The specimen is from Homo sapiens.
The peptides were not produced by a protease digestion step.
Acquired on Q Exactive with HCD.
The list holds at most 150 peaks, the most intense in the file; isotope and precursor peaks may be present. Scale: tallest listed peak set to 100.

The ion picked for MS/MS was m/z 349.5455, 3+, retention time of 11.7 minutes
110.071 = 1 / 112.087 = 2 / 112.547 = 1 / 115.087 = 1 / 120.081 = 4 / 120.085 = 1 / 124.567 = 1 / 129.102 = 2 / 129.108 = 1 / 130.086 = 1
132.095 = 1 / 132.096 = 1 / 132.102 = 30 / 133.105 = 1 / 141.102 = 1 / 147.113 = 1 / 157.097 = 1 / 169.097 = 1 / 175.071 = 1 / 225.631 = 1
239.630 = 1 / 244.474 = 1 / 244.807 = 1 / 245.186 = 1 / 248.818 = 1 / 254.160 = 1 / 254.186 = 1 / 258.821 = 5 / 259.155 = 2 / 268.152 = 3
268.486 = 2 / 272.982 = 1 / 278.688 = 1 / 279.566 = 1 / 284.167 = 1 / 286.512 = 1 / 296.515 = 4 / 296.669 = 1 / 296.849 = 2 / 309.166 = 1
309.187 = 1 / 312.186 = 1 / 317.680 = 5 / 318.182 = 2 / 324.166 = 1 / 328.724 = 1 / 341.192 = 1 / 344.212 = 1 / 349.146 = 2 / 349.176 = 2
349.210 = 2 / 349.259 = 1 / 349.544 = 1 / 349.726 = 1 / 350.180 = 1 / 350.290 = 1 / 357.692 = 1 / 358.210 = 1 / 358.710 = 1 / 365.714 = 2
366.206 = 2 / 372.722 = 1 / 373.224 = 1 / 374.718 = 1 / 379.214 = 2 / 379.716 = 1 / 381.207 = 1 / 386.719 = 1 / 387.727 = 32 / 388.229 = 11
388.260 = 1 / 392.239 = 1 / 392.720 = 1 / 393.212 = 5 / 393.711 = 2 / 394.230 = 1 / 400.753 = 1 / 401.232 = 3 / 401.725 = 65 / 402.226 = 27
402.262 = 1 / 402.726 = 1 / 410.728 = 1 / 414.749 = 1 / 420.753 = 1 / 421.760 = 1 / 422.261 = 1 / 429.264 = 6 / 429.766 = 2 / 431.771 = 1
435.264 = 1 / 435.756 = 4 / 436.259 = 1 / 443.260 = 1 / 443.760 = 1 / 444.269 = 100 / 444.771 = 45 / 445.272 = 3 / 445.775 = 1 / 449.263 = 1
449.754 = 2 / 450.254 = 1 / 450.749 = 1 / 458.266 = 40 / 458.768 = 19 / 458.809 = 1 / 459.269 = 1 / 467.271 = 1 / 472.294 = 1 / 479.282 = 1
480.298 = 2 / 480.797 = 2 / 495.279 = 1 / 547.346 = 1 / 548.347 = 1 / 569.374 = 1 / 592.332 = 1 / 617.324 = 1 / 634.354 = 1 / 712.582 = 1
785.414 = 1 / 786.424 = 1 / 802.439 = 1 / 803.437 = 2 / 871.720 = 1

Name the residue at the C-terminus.
Residue: leucine or isoleucine (L/I).

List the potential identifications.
{"SPRHRPALL": "99%"}

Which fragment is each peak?
H immonium = 110.07, R-NH3 immonium = 112.09, y1 = 132.10, y1 M+1 = 133.11, internal-PA-CO = 141.10, a2 = 157.10, internal-PA = 169.10, b4²⁺ = 239.63, y2 = 245.19, internal-PR = 254.16, b5-NH3²⁺ = 309.17, b5²⁺ = 317.68, b5²⁺ M+1 = 318.18, b3-NH3 = 324.17, b3 = 341.19, parent³⁺ = 349.54, b6-NH3²⁺ = 357.69, b6²⁺ = 366.21, b7-H2O²⁺ = 392.72, b7-NH3²⁺ = 393.21, b7-NH3²⁺ M+1 = 393.71, b7²⁺ = 401.73, b7²⁺ M+1 = 402.23, b7²⁺ M+2 = 402.73, y7²⁺ = 431.77, b8-H2O²⁺ = 449.26, b8-NH3²⁺ = 449.75, b8-NH3²⁺ M+1 = 450.25, b8²⁺ = 458.27, b8²⁺ M+1 = 458.77, b8²⁺ M+2 = 459.27, y8²⁺ = 480.30, y8²⁺ M+1 = 480.80, y5 = 569.37, b5-NH3 = 617.32, b5 = 634.35, b7-NH3 = 785.41, b7 = 802.44

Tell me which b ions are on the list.
b3, b4, b5, b6, b7 and b8.